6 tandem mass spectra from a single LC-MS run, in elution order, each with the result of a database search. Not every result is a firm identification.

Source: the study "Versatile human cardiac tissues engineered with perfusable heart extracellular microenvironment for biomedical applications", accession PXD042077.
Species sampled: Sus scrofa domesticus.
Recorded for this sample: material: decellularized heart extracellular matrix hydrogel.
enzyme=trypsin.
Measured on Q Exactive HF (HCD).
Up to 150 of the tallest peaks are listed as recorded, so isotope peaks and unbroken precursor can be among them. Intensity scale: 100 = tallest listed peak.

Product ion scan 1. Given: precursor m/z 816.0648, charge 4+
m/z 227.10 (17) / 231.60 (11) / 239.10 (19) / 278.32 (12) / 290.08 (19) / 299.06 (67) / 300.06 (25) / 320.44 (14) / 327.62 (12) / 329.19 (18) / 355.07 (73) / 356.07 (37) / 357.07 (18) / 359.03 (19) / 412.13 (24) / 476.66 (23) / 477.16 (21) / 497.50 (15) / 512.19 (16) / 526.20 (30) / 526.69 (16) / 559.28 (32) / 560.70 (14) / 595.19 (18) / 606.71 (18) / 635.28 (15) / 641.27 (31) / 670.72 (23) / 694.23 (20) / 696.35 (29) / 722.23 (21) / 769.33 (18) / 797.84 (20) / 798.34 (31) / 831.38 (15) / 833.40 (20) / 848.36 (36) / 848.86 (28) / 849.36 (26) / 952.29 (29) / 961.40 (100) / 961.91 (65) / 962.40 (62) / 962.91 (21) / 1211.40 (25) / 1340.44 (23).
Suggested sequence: C[Pyro-carbamidomethyl]SC[Carbamidomethyl]HGHTEVC[Carbamidomethyl]EPETGAC[Carbamidomethyl]QGC[Carbamidomethyl]QHHTEGPR (confidence 0.35); alternatively anything else (confidence 0.65)
Annotated peaks: y3 at 329.19, y5 at 559.28, y6 at 696.35, y7 at 833.40, y13++ at 769.33, y14++ at 797.84, y15++ at 848.36, y17++ at 961.40, y17+++ at 641.27, b6 at 722.23, b7++ at 412.13, b8 at 952.29, b8++ at 476.66, b9++ at 526.20, b10 at 1211.40, b11 at 1340.44, b11++ at 670.72, internal-EP at 227.10, internal-C[Carbamidomethyl]E at 290.08, b8++ M+1 at 477.16, b9++ M+1 at 526.69, y14++ M+1 at 798.34, y15++ M+1 at 848.86, y15++ M+2 at 849.36, y17++ M+1 at 961.91, y17++ M+2 at 962.40, y17++ M+3 at 962.91

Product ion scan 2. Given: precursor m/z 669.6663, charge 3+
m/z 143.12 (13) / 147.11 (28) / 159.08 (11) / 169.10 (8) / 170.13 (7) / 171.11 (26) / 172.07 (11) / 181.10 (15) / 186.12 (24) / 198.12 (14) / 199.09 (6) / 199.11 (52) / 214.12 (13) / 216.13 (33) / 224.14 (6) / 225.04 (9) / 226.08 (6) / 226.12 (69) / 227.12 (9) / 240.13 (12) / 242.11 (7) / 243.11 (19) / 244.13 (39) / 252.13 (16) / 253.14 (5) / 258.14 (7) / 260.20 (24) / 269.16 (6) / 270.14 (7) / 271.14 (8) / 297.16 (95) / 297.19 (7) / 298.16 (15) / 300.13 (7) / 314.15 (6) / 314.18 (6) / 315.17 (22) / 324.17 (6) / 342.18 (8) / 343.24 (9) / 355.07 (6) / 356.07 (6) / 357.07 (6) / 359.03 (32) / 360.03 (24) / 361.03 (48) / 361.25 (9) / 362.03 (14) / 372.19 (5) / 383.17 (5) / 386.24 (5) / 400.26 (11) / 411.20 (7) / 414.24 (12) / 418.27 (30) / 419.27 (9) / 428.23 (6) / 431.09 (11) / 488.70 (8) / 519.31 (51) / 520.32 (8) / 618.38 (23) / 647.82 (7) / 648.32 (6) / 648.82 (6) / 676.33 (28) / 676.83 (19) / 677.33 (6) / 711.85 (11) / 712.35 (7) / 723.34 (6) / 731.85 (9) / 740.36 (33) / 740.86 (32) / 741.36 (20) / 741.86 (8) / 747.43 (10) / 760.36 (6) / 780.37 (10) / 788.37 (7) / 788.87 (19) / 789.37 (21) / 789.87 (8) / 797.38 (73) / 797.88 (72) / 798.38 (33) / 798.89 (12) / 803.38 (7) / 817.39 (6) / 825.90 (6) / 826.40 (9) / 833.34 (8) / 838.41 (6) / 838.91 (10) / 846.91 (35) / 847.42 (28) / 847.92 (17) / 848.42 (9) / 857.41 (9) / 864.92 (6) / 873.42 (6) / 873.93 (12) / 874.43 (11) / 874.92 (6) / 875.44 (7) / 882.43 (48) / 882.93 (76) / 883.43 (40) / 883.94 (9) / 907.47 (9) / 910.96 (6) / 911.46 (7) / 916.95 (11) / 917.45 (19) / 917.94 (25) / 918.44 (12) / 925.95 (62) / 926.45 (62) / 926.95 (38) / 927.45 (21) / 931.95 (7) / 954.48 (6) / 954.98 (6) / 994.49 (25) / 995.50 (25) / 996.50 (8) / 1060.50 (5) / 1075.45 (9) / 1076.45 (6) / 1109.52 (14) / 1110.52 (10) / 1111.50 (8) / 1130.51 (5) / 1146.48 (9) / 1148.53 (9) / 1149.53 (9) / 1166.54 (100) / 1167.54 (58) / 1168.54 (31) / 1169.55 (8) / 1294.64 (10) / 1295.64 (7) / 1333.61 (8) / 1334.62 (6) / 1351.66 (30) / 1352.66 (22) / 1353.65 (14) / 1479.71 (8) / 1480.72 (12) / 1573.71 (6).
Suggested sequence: none found

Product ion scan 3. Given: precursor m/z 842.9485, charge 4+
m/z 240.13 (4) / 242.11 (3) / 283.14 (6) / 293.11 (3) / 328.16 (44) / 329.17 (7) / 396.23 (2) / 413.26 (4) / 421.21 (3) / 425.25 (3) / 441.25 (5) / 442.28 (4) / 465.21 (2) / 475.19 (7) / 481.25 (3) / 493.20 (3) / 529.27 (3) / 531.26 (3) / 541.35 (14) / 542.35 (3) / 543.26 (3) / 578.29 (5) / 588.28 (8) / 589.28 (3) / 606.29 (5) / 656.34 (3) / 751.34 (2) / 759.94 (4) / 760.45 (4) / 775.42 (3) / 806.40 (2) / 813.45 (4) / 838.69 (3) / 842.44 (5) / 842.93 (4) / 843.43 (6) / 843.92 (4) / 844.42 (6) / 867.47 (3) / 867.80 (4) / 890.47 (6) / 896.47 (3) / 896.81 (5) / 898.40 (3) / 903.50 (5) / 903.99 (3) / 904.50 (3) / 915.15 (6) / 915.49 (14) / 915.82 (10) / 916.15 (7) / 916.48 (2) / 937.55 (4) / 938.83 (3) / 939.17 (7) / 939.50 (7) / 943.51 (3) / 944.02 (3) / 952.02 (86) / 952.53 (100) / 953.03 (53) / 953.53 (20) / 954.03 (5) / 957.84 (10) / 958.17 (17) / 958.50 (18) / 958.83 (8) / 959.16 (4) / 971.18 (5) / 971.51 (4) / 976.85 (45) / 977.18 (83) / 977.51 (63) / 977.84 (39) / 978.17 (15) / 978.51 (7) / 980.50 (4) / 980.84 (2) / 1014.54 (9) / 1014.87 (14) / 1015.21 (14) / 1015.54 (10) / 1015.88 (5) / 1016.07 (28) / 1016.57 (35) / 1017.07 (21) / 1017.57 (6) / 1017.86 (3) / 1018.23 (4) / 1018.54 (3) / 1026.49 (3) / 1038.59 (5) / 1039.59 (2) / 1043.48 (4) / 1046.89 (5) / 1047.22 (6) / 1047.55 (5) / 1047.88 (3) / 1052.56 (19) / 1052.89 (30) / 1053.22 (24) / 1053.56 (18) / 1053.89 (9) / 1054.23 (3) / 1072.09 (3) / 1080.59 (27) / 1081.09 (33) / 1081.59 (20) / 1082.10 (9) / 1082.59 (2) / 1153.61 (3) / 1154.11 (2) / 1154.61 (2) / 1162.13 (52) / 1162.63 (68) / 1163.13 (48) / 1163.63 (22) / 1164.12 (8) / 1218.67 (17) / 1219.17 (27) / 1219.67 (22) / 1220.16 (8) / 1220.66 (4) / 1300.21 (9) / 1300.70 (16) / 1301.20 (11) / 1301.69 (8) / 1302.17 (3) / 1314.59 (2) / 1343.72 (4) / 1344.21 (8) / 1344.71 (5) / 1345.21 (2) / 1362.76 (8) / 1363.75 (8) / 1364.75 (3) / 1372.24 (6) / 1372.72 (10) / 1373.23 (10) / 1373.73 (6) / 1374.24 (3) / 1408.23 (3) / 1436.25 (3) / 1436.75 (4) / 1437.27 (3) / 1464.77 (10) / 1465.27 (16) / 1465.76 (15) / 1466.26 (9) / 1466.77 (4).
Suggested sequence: unassigned

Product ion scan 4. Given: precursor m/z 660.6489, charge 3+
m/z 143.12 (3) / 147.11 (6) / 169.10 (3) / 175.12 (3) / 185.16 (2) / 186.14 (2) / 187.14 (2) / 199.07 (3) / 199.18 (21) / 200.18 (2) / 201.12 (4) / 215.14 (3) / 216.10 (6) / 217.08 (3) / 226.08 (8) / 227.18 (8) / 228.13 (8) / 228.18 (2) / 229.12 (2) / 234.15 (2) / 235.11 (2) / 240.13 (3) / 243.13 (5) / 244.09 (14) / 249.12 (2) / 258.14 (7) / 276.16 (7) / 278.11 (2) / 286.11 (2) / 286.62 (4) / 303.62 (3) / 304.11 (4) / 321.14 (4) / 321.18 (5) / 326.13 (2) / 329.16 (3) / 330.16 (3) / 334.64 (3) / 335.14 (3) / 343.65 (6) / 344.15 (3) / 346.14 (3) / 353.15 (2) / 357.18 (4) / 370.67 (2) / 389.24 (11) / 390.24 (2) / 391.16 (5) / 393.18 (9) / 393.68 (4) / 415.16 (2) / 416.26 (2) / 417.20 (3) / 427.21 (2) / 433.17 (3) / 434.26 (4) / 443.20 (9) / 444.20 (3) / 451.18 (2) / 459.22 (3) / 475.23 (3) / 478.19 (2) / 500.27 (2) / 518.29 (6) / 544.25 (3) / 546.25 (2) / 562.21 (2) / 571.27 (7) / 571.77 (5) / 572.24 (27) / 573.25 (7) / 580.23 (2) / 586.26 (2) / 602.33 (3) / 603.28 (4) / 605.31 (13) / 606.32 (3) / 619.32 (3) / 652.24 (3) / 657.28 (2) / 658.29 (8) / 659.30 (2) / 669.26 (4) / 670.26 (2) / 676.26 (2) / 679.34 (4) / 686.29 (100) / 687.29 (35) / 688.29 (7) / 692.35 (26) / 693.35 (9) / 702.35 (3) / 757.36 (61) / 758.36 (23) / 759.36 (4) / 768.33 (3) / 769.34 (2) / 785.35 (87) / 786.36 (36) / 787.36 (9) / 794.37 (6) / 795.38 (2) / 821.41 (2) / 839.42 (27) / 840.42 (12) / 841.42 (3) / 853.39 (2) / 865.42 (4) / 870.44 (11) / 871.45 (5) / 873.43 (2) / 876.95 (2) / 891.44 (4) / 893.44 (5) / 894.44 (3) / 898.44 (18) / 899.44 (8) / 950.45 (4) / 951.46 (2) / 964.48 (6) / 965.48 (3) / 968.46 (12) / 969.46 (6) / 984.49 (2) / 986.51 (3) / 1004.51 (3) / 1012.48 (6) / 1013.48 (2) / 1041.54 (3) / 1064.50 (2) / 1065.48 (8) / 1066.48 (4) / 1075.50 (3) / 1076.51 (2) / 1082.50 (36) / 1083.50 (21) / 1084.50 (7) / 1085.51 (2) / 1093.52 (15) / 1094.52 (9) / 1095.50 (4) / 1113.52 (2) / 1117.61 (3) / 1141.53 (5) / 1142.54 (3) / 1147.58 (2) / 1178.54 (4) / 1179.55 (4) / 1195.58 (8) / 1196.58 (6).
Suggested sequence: [Carbamidomethyl]-RDNENVINEFSSELEK (confidence 0.70); alternatively anything else (confidence 0.30)
Annotated peaks: y1 at 147.11, y2 at 276.16, y3 at 389.24, y4 at 518.29, y5 at 605.31, y6 at 692.35, y7 at 839.42, y8 at 968.46, y9 at 1082.50, y10 at 1195.58, b2 at 329.16, b3 at 443.20, b4 at 572.24, b4++ at 286.62, b5 at 686.29, b5++ at 343.65, b6 at 785.35, b6++ at 393.18, b7 at 898.44, b8 at 1012.48, b9 at 1141.53, b9++ at 571.27, y2-H2O at 258.14, y4-H2O at 500.27, y7-H2O at 821.41, y8-H2O at 950.45, y9-H2O at 1064.50, y9-NH3 at 1065.48, b4-NH3++ at 278.11, b5-NH3 at 669.26, b5-H2O++ at 334.64, b6-NH3 at 768.33, a1 at 186.14, a4 at 544.25, a5 at 658.29, a6 at 757.36, a7 at 870.44, a8 at 984.49, internal-SE-H2O at 199.07, internal-EL-CO at 215.14, internal-NE-CO at 216.10, internal-SE at 217.08, internal-NE-H2O at 226.08, internal-IN at 228.13, internal-FS at 235.11, internal-EL at 243.13, internal-NE at 244.09, internal-SSE-H2O at 286.11, internal-SSE at 304.11, internal-SEL at 330.16, internal-INE at 357.18, internal-NEF at 391.16, internal-SSEL at 417.20, internal-EFSS at 451.18, b5++ M+1 at 344.15, y3 M+1 at 390.24, b6++ M+1 at 393.68, b9++ M+1 at 571.77, b4 M+1 at 573.25, y5 M+1 at 606.32, a5 M+1 at 659.30, b5-NH3 M+1 at 670.26, b5 M+1 at 687.29, b5 M+2 at 688.29, y6 M+1 at 693.35, a6 M+1 at 758.36, a6 M+2 at 759.36, b6-NH3 M+1 at 769.34, b6 M+1 at 786.36, b6 M+2 at 787.36, y7 M+1 at 840.42, y7 M+2 at 841.42, a7 M+1 at 871.45, b7 M+1 at 899.44, y8 M+1 at 969.46, b8 M+1 at 1013.48, y9-NH3 M+1 at 1066.48, y9 M+1 at 1083.50, y9 M+2 at 1084.50, y9 M+3 at 1085.51, b9 M+1 at 1142.54, y10 M+1 at 1196.58

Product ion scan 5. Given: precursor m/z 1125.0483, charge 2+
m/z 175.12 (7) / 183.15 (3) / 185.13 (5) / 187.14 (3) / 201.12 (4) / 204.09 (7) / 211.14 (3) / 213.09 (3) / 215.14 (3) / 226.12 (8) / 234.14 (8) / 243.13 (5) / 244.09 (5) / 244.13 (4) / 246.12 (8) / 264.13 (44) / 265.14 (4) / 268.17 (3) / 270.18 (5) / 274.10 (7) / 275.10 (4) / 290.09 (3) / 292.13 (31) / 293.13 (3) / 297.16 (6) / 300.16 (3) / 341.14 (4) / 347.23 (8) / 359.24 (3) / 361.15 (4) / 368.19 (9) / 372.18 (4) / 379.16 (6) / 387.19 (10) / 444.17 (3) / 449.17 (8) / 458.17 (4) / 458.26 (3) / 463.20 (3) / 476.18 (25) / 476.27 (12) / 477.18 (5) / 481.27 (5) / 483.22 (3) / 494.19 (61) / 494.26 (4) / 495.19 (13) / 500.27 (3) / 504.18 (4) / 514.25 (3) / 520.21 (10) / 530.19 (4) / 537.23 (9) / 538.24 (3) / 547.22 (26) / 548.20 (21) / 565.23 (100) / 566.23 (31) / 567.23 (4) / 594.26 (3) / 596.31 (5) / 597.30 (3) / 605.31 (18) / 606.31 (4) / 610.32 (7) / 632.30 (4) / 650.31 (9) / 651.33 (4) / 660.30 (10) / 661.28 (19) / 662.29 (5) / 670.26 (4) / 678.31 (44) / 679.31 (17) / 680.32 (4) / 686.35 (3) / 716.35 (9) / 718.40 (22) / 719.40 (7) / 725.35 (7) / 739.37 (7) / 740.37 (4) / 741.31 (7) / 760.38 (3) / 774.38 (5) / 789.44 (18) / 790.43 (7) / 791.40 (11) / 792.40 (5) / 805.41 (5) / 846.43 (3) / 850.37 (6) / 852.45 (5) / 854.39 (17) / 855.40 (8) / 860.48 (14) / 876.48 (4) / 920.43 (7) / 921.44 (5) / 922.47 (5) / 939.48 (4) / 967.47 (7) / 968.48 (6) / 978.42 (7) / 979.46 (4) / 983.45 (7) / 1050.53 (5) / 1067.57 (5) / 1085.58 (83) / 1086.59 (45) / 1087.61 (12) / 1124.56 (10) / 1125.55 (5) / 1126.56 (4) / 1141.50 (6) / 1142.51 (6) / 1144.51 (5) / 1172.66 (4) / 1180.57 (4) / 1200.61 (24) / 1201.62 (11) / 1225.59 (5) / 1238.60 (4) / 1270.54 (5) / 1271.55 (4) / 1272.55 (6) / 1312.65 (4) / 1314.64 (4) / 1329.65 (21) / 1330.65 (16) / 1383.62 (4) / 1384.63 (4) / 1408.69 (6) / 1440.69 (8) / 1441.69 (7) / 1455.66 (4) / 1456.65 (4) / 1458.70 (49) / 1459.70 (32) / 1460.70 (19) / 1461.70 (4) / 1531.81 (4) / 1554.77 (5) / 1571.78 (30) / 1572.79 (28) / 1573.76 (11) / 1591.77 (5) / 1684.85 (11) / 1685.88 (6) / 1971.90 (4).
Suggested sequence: [Carbamidomethyl]-SFSDALIEEDPQAALEELSK (confidence 0.65); alternatively anything else (confidence 0.35)
Annotated peaks: y2 at 234.14, y3 at 347.23, y4 at 476.27, y5 at 605.31, y6 at 718.40, y7 at 789.44, y8 at 860.48, y10 at 1085.58, y11 at 1200.61, y12 at 1329.65, y13 at 1458.70, y14 at 1571.78, y15 at 1684.85, b2 at 292.13, b3 at 379.16, b4 at 494.19, b5 at 565.23, b6 at 678.31, b7 at 791.40, b8 at 920.43, y4-H2O at 458.26, y10-H2O at 1067.57, y13-H2O at 1440.69, y14-NH3 at 1554.77, b3-H2O at 361.15, b4-H2O at 476.18, b5-H2O at 547.22, b6-H2O at 660.30, a2 at 264.13, a5 at 537.23, a6 at 650.31, internal-AL at 185.13, internal-LS at 201.12, internal-DP at 213.09, internal-IE-CO at 215.14, internal-PQ at 226.12, internal-IE at 243.13, internal-PQA at 297.16, internal-DAL at 300.16, internal-DPQ at 341.14, internal-PQAA at 368.19, internal-IEE at 372.18, internal-SDAL at 387.19, internal-PQAAL at 481.27, internal-PQAALE at 610.32, a2 M+1 at 265.14, b2 M+1 at 293.13, b4-H2O M+1 at 477.18, b4 M+1 at 495.19, b5 M+1 at 566.23, b5 M+2 at 567.23, b6 M+1 at 679.31, y6 M+1 at 719.40, b7 M+1 at 792.40, b8 M+1 at 921.44, y10 M+1 at 1086.59, y11 M+1 at 1201.62, y12 M+1 at 1330.65, y13-H2O M+1 at 1441.69, y13 M+1 at 1459.70, y13 M+2 at 1460.70, y13 M+3 at 1461.70, y14 M+1 at 1572.79

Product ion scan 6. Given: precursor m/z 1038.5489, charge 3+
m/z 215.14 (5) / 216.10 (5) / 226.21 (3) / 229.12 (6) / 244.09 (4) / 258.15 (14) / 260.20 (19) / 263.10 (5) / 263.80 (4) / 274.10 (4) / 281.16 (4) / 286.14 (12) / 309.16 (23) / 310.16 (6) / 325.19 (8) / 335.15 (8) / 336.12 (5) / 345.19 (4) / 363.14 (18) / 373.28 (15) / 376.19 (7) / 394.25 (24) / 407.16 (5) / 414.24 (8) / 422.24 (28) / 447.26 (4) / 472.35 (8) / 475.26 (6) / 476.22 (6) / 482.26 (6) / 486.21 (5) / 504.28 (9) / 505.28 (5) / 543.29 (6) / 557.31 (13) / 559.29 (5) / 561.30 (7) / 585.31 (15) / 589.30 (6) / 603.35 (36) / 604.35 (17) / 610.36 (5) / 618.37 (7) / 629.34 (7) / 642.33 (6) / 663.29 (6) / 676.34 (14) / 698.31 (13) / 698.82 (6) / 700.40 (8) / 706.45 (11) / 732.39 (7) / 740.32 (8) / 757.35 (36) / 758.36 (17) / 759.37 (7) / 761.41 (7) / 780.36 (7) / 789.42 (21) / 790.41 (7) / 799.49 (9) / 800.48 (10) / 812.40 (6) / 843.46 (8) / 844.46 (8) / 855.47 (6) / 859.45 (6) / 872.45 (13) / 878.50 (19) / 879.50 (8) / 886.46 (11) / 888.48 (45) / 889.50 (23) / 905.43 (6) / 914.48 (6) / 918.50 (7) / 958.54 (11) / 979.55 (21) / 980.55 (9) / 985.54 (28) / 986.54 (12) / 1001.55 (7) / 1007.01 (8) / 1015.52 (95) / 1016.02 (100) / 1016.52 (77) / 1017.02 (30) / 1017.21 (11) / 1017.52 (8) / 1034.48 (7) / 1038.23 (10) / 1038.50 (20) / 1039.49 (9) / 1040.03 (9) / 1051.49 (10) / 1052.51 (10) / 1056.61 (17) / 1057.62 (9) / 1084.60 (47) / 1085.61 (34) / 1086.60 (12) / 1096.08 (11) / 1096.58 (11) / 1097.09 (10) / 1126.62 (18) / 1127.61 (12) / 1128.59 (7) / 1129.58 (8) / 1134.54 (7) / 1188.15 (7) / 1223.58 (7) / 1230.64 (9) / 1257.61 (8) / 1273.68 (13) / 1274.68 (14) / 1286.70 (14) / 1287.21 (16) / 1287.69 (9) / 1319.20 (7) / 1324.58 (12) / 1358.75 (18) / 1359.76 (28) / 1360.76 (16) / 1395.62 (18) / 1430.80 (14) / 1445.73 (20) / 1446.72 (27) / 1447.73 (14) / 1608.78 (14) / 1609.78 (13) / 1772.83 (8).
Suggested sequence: [Carbamidomethyl]-VEKFDLVPVPPNLYGDFFTGDAYVILK (confidence 0.70); alternatively anything else (confidence 0.30)
Annotated peaks: y2 at 260.20, y3 at 373.28, y4 at 472.35, y6 at 706.45, y8 at 878.50, y9 at 979.55, y10 at 1126.62, y11 at 1273.68, y13 at 1445.73, y14 at 1608.78, y18++ at 1015.52, b2 at 286.14, b3 at 414.24, b4 at 561.30, b5 at 676.34, b6 at 789.42, b7 at 888.48, b8 at 985.54, b9 at 1084.60, y18-NH3++ at 1007.01, b4-H2O at 543.29, a2 at 258.15, a9 at 1056.61, internal-GDA at 244.09, internal-PPN at 309.16, internal-PNL at 325.19, internal-YGD at 336.12, internal-FDL at 376.19, internal-GDAY at 407.16, internal-PPNL at 422.24, internal-AYVI at 447.26, internal-KFDL at 504.28, internal-PPNLYG at 642.33, internal-PPN M+1 at 310.16, internal-KFDL M+1 at 505.28, y8 M+1 at 879.50, y9 M+1 at 980.55, b8 M+1 at 986.54, y18++ M+1 at 1016.02, y18++ M+2 at 1016.52, y18++ M+3 at 1017.02, b9 M+1 at 1085.61, b9 M+2 at 1086.60, y10 M+1 at 1127.61, y11 M+1 at 1274.68, y13 M+1 at 1446.72, y13 M+2 at 1447.73, y14 M+1 at 1609.78